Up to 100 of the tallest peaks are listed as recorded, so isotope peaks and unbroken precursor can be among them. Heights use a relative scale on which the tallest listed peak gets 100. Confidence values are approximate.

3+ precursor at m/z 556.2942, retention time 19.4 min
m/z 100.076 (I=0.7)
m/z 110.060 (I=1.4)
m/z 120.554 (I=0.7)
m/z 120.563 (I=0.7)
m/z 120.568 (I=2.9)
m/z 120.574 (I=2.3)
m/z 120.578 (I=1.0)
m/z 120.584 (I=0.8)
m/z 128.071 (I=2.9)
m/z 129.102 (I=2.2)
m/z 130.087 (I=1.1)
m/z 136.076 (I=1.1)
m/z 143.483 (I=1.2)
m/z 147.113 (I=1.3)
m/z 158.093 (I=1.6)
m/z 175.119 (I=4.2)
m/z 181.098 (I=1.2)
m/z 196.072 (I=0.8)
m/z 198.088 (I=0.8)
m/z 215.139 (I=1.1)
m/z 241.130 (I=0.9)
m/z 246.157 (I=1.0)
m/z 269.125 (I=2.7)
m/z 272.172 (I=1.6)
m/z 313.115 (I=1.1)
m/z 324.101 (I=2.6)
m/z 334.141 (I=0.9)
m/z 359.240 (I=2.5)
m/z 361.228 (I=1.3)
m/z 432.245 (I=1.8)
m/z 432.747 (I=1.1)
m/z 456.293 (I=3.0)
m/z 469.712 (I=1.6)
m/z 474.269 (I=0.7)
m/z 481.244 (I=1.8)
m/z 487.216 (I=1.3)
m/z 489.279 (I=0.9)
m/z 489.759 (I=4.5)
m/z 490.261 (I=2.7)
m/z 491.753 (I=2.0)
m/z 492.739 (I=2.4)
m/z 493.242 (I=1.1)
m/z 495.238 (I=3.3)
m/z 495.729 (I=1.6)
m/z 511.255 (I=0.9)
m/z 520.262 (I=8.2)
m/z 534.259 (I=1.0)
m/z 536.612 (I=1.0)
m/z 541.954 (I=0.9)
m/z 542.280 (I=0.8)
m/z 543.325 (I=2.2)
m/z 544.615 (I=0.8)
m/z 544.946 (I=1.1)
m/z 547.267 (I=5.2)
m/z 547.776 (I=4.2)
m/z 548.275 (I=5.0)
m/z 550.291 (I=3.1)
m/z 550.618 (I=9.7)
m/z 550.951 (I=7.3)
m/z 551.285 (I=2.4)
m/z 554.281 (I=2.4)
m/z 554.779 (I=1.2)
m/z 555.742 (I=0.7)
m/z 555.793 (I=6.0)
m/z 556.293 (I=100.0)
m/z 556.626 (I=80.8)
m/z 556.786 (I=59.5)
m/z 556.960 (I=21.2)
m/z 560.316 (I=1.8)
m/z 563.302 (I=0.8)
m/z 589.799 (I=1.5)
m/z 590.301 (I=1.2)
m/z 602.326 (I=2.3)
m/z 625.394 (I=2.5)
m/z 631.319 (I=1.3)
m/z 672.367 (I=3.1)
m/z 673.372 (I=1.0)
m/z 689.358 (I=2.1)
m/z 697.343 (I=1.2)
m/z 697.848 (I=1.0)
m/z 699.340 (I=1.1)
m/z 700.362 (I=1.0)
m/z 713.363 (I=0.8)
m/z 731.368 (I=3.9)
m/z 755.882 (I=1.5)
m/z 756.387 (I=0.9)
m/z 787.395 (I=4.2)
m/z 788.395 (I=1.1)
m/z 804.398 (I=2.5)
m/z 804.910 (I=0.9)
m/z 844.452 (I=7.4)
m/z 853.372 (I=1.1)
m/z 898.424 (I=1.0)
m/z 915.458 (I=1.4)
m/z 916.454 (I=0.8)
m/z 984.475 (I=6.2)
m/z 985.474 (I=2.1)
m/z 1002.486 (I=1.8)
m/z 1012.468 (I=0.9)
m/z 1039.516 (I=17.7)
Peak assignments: 175.119 is y1 +R, 489.279 is y4 +TNV, 560.316 is y5 +A, 689.358 is y6 +E, 699.340 is y12^2+, 755.882 is y13^2+ +L, 432.245 is b7^2+, 489.759 is b8^2+ +D, 554.281 is b9^2+ +E, 589.799 is b10^2+ +A, 697.343 is b12^2+ +TN, 158.093 is y1-NH3, 481.244 is b8-NH3^2+, 631.319 is b11-H2O^2+, 550.291 is precursor-H2O^3+, 550.618 is precursor-NH3^3+, 556.293 is precursor^3+, 432.747 is b7^2+ 13C, 490.261 is b8^2+ 13C, 550.951 is precursor-NH3^3+ 13C, 551.285 is precursor-NH3^3+ 13C2, 554.779 is b9^2+ 13C, 556.626 is precursor^3+ 13C, 556.960 is precursor^3+ 13C2, 590.301 is b10^2+ 13C, 697.848 is b12^2+ 13C, 756.387 is y13^2+ 13C
Proposed peptide: RLLAH[Carbamidomethyl]TNDEATNVR
Estimated probability: 65%

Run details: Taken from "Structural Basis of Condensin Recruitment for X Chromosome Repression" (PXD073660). Taxon: Caenorhabditis elegans. Conditions of this sample: treatment: BS3 cross-linking; dose: 0.5 mM BS3; extract: in-gel trypsin digest of cross-linked bands. Digested with trypsin. What were the spectra measured on? Orbitrap Ascend.